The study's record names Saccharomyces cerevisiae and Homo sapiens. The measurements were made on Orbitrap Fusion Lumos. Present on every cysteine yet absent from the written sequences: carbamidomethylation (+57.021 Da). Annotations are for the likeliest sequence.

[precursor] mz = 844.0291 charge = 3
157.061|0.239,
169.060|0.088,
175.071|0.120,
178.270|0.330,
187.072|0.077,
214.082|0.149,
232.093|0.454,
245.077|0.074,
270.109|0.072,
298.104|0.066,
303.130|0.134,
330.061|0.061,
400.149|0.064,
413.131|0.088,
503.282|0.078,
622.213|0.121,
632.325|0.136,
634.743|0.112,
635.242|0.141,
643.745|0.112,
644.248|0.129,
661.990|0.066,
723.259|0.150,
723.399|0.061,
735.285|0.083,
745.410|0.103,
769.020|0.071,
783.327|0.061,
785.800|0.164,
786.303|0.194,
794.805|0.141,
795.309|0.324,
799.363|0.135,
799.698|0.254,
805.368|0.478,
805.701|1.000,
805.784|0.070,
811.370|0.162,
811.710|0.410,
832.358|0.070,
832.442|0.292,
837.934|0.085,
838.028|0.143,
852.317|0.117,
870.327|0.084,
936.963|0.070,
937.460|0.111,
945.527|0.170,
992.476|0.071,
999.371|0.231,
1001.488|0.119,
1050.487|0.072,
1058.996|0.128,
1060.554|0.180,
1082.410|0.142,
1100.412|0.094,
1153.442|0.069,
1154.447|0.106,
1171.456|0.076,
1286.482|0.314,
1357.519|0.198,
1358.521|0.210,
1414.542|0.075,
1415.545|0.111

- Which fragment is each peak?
  503.282 -> y4; 632.325 -> y5 +E; 745.410 -> y6 +I; 832.442 -> y7 +S; 945.527 -> y8 +L; 1060.554 -> y9 +D; 723.399 -> y12(2+) +EKK; 837.934 -> y14(2+) +ND; 187.072 -> b2 +EG; 936.963 -> y16-H3PO4(2+); 1001.488 -> y17-H3PO4(2+); 1058.996 -> y18-H3PO4(2+); 169.060 -> b2-H2O; 298.104 -> b3-H2O; 413.131 -> b4-H2O; 811.370 -> precursor-H3PO4(3+); 838.028 -> precursor-H2O(3+); 811.710 -> precursor-H3PO4(3+) iso1; 937.460 -> y16-H3PO4(2+) iso1

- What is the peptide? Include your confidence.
  EGEDES(+79.97)ENDEKKDLSIEDQIK
Confidence in the match: high
Could also be: -

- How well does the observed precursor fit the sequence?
  Error +0.4 ppm vs. calculated m/z 844.0287.

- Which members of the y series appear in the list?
  y4, y5, y6, y7, y8, y9, y12 and y14.

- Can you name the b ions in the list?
  b2.